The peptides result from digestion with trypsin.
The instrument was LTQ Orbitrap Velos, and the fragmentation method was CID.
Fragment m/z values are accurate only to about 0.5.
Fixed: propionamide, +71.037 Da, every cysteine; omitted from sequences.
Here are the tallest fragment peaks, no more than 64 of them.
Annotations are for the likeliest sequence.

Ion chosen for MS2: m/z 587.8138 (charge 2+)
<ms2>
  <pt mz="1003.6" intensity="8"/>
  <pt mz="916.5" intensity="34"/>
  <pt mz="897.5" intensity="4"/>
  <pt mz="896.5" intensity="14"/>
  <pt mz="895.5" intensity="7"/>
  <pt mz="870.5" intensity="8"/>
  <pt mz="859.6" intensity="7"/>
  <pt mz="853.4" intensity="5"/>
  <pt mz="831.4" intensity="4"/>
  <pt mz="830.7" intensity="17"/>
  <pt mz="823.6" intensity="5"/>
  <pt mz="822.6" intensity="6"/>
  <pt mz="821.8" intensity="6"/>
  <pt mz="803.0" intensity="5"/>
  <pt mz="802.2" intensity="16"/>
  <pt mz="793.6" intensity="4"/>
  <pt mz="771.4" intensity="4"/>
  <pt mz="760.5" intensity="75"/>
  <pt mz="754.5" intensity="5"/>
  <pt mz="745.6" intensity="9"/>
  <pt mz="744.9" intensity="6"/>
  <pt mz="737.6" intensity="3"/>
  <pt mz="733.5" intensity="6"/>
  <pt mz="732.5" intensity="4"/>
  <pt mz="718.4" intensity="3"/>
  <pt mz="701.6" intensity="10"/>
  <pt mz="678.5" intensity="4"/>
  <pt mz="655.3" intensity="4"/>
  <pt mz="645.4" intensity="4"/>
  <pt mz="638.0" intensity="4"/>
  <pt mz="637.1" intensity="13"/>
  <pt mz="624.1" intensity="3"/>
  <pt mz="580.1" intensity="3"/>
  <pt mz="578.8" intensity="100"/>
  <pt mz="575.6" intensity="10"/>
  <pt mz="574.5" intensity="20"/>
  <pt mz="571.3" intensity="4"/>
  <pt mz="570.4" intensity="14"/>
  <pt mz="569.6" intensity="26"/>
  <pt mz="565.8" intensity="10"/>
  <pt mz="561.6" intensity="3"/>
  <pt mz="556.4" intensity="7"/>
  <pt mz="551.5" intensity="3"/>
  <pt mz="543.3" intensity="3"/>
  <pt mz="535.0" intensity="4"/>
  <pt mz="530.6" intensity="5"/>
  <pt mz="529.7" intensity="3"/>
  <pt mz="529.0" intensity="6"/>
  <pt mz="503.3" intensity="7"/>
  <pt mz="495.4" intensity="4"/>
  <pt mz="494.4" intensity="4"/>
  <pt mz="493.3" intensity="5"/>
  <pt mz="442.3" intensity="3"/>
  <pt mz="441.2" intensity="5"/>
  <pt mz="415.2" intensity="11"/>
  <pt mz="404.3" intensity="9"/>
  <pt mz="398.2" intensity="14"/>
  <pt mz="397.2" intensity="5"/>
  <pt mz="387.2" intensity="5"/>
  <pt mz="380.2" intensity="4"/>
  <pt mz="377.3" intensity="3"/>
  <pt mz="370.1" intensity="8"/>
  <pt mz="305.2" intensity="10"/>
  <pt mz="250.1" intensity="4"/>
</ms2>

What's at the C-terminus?
It is lysine (K).

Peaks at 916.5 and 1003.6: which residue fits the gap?
For a gap of 87.1, the match is serine (S), with residue mass 87.0.

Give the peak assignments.
305.2 is y3 +SAK | 404.3 is y4 +V | 503.3 is y5 +V | 574.5 is y6 +A | 760.5 is y7 +W | 859.6 is y8 +V | 916.5 is y9 +G | 1003.6 is y10 +S | 415.2 is b5 | 771.4 is b8 +WAV | 870.5 is b9 +V | 556.4 is y6-H2O | 397.2 is b5-H2O | 398.2 is b5-NH3 | 655.3 is b7-NH3 | 853.4 is b9-NH3 | 578.8 is prec-H2O++ | 575.6 is y6 13C

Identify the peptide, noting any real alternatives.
{"NGSGVWAVVSAK": "99%"}